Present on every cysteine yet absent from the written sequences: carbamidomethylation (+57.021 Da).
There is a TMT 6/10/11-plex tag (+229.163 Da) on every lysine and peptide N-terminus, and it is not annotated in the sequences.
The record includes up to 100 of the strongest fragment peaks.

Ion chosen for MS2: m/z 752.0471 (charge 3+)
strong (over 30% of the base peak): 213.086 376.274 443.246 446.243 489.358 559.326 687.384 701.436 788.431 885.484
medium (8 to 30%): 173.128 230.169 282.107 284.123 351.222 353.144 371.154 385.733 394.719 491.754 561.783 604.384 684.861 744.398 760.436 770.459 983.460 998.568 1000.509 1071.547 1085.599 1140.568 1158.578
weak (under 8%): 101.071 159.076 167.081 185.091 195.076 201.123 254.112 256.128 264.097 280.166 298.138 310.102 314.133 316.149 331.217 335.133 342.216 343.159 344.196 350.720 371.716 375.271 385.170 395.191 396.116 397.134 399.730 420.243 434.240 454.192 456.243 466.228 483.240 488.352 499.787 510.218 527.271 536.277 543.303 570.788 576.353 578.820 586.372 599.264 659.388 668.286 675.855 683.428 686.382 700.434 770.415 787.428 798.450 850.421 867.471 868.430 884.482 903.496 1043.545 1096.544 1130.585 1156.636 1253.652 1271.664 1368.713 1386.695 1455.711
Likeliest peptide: TDIQTPDASLDS(+79.97)PDLK
How sure: high, 99%
Modifications: phosphorylation on S12
Elemental formula: C88[13C]8H159N20[15N]2O37P
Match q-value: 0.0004
Protein: AHNAK nucleoprotein (ahnak, F1QZ50)
Location: 6020-6035
Residues the ladder does not order: none
Peak annotations: 376.274 y1, 489.358 y2, 604.384 y3, 701.436 y4, 351.222 y4^2+, 868.430 y5, 983.460 y6, 1096.544 y7, 331.217 b1, 446.243 b2, 559.326 b3, 687.384 b4, 788.431 b5, 885.484 b6, 1000.509 b7, 1071.547 b8, 1158.578 b9, 1271.664 b10, 1386.695 b11, 586.372 y3-H2O, 683.428 y4-H2O, 342.216 y4-H2O^2+, 770.459 y5-H3PO4, 850.421 y5-H2O, 385.733 y5-H3PO4^2+, 443.246 y6-H3PO4^2+, 998.568 y7-H3PO4, 499.787 y7-H3PO4^2+, 1085.599 y8-H3PO4, 543.303 y8-H3PO4^2+, 1156.636 y9-H3PO4, 578.820 y9-H3PO4^2+, 1368.713 y11-H3PO4, 684.861 y11-H3PO4^2+, 770.415 b5-H2O, 867.471 b6-H2O, 1140.568 b9-H2O, 1253.652 b10-H2O, 1455.711 b12-H3PO4, 659.388 a4, 760.436 a5, 1043.545 a8, 1130.585 a9, 159.076 internal AS, 173.128 internal SL-CO, 185.091 internal PD-CO, 201.123 internal SL, 213.086 internal PD, 284.123 internal PDA, 298.138 internal SLD-H2O, 314.133 internal TPD, 316.149 internal SLD, 371.154 internal PDAS, 385.170 internal TPDA, 396.116 internal LDS(+79.97), 599.264 internal PDASLD, 101.071 imm. Q, 230.169 whole tag

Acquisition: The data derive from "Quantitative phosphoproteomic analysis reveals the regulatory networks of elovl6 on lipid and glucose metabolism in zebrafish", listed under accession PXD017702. Taxon: Danio rerio. Sample conditions: material: liver; extract: IMAC phosphopeptide enrichment; tmt mix: wild type and elovl6 knockout livers. The proteins had been digested by trypsin. Run on Q Exactive Plus, fragmented with HCD.